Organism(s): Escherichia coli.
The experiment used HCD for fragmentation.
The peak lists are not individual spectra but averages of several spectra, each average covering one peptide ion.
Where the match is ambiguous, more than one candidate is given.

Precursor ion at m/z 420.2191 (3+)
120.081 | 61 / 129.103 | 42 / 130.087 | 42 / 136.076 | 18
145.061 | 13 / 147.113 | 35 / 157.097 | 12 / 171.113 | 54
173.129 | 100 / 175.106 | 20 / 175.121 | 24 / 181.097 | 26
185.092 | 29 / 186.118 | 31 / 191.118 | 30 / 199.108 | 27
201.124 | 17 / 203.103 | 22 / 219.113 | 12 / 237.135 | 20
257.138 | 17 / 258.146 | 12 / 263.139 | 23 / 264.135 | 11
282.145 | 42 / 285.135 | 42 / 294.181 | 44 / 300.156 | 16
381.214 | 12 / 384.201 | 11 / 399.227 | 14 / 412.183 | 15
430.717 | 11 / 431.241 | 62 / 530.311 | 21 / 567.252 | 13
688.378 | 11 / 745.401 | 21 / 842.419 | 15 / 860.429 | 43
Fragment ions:
- imm(F), 120.081
- y(1)-H2O+, 129.103
- y(1)-NH3+, 130.087
- y(1)+, 147.113
- a(2)+, 171.113
- internal TV-CO, 173.129
- internal TT-CO, 175.106
- b(2)-H2O+, 181.097
- internal TT-H2O, 185.092
- b(2)+, 199.108
- internal TV, 201.124
- internal TT, 203.103
- internal VH, 237.135
- internal HF-CO, 257.138
- internal GTV, 258.146
- b(3)-H2O+, 282.145
- internal HF, 285.135
- y(2)+, 294.181
- b(3)+, 300.156
- b(4)-H2O+, 381.214
- internal VHF, 384.201
- b(4)+, 399.227
- y(8)++, 430.717
- y(3)+, 431.241
- y(4)+, 530.311
- y(6)+, 688.378
- y(7)+, 745.401
- y(8)-H2O+, 842.419
- y(8)+, 860.429
Leading candidate: PTTVN(deam)GGTVHFK
Probability correct: 99%
Formula: C56H87N15O18
Calculated mass: 1257.6354 Da
Intensity explained: 81%
Backbone bonds with an ion: 9 of 11
Stretches of unproven order: P1-T2, G7-T8